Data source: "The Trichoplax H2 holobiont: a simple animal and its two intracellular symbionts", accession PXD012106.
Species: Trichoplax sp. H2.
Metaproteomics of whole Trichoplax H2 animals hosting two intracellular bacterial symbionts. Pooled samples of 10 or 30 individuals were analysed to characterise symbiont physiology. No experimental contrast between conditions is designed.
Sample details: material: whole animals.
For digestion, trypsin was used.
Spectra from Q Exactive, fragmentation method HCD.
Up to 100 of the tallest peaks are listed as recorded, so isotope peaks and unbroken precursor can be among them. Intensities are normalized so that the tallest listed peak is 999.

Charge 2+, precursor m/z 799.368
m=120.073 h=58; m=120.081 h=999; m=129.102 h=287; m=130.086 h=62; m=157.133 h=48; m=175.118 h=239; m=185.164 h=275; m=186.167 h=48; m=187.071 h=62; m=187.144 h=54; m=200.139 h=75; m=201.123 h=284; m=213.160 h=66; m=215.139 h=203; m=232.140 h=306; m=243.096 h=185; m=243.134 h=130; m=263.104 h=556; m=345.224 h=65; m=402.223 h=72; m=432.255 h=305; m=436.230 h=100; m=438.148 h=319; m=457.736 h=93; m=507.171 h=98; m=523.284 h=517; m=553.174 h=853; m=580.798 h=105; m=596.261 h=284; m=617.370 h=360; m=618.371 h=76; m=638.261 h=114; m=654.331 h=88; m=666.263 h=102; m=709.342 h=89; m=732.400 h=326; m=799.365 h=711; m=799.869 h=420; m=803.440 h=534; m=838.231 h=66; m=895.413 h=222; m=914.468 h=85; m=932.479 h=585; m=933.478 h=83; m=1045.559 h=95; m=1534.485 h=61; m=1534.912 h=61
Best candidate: C[+39.9949]FFDIEADGKSIGR
Assignment confidence: leaning
Neutral mass: 1596.721 Da
Explained peaks: 120.081 = immonium F, 553.174 = b4, 799.365 = prec^2, 932.479 = y9, 263.104 = internal FD, 803.440 = y8, 523.284 = y10^2, 799.869 = prec^2 M+1, 617.370 = y6, 732.400 = y7, 438.148 = b3, 232.140 = y2, 432.255 = y4, 201.123 = internal SI, 175.118 = y1, 215.139 = internal IE-CO, 243.134 = internal IE, 638.261 = a5, 580.798 = y11^2, 666.263 = b5, 1045.559 = y10, 457.736 = y9-H2O^2, 654.331 = y12^2, 914.468 = y9-H2O, 933.478 = y9 M+1, 618.371 = y6 M+1, 402.223 = y8^2, 345.224 = y3, 187.071 = internal AD